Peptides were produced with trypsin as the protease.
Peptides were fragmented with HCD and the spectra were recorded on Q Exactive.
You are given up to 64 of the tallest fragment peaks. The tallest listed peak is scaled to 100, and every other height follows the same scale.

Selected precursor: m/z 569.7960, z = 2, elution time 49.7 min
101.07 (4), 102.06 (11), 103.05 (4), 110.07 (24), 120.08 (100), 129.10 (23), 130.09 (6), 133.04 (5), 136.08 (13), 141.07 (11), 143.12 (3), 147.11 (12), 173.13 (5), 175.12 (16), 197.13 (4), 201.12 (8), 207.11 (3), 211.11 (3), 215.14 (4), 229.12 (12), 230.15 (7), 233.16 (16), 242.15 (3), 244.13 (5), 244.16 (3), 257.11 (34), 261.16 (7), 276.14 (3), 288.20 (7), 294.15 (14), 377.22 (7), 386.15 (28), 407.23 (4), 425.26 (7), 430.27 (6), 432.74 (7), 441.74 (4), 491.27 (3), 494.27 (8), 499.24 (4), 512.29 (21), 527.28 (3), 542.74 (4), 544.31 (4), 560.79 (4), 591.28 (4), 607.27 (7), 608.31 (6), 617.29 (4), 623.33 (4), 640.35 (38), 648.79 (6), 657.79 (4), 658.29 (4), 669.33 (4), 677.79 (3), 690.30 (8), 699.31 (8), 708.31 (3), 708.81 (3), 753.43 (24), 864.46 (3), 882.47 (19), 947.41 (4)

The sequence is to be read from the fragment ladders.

The uncharged mass of the precursor at m/z 569.7960 (2+) is 1137.577 Da.

y ions: C-terminus first, starting mass water plus a proton (19.018):
y1 175.12: +156.10 = R
y2 288.20: +113.08 = L/I
y3 425.26: +137.06 = H
y4 512.29: +87.03 = S
y5 640.35: +128.06 = Q
y6 753.43: +113.08 = L/I
y7 882.47: +129.04 = E
The last y ion falls 256.11 short of MH+, which corresponds to maybe Q + Q

With a proton (1.007) as the starting point, the b ladder from the N-terminus reads:
b2 257.11: +256.10 = maybe Q + Q
b3 386.15: +129.04 = E
b4 499.24: +113.09 = L/I

Putting the steps together: <256.10>ELQSHLR. This is not a full sequence. L stands for leucine or isoleucine, which have the same mass.

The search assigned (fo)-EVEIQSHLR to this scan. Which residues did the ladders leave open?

Gap 256.10 -> (fo)-EV (256.106)
The peptide's calculated mass is 1137.578 Da.

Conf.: probable
Peak labels: 101.07 [immonium Q] | 102.06 [immonium E] | 110.07 [immonium H] | 175.12 [y1] | 229.12 [a2] | 242.15 [IQ internal] | 257.11 [b2] | 288.20 [y2] | 377.22 [y6^2] | 386.15 [b3] | 425.26 [y3] | 432.74 [y7-H2O^2] | 441.74 [y7^2] | 491.27 [y8^2] | 499.24 [b4] | 512.29 [y4] | 560.79 [precursor-H2O^2] | 640.35 [y5] | 753.43 [y6] | 882.47 [y7]